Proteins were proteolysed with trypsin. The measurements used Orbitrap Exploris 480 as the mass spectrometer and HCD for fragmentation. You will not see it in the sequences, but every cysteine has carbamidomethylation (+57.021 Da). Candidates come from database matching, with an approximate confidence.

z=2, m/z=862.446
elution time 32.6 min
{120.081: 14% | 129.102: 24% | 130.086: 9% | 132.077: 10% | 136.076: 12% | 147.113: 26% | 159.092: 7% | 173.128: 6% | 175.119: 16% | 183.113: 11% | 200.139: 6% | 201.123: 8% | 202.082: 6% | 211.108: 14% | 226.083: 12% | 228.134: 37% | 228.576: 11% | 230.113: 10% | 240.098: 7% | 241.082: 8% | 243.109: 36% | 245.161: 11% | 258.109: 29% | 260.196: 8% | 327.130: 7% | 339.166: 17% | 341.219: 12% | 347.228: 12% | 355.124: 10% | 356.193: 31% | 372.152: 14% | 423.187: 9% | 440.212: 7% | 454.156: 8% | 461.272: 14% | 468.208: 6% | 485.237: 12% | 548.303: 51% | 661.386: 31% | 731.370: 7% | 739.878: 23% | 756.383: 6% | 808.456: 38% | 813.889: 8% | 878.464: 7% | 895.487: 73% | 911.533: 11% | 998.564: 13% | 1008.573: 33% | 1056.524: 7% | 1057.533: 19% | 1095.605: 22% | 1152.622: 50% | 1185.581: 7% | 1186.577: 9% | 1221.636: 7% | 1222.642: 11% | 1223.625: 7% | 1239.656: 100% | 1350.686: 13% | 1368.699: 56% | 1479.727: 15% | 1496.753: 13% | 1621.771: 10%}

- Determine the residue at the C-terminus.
  Residue: lysine (K).

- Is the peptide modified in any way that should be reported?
  No, nothing to report.

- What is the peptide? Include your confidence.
  INQESGSLSFLSNSLK, 0.99

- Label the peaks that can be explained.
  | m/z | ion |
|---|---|
| 1239.66 | y12 |
| 895.49 | y8 |
| 1368.70 | y13 |
| 548.30 | y5 |
| 1152.62 | y11 |
| 808.46 | y7 |
| 228.13 | b2 |
| 243.11 | internal-NQ |
| 1008.57 | y9 |
| 661.39 | y6 |
| 356.19 | b3 |
| 258.11 | internal-QE |
| 147.11 | y1 |
| 129.10 | y1-H2O |
| 739.88 | y14-H2O(2+) |
| 1095.61 | y10 |
| 339.17 | b3-NH3 |
| 1479.73 | y14-NH3 |
| 120.08 | F immonium |
| 461.27 | y4 |
| 211.11 | b2-NH3 |
| 372.15 | internal-NQE |
| 1496.75 | y14 |
| 1350.69 | y13-H2O |
| 485.24 | b4 |
| 347.23 | y3 |
| 183.11 | internal-SL-H2O |
| 230.11 | internal-QE-CO |
| 130.09 | y1-NH3 |
| 260.20 | y2 |
| 201.12 | internal-SL |
| 240.10 | internal-QE-H2O |
| 1221.64 | y12-H2O |
| 878.46 | y8-NH3 |
| 468.21 | b4-NH3 |
| 202.08 | internal-SN |
| 200.14 | a2 |
| 173.13 | internal-SL-CO |

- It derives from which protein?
  Chondroitin sulfate synthase 1 (CHSY1, Q86X52), residues 497 to 512.

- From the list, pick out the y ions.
  y1, y2, y3, y4, y5, y6, y7, y8, y9, y10, y11, y12, y13 and y14.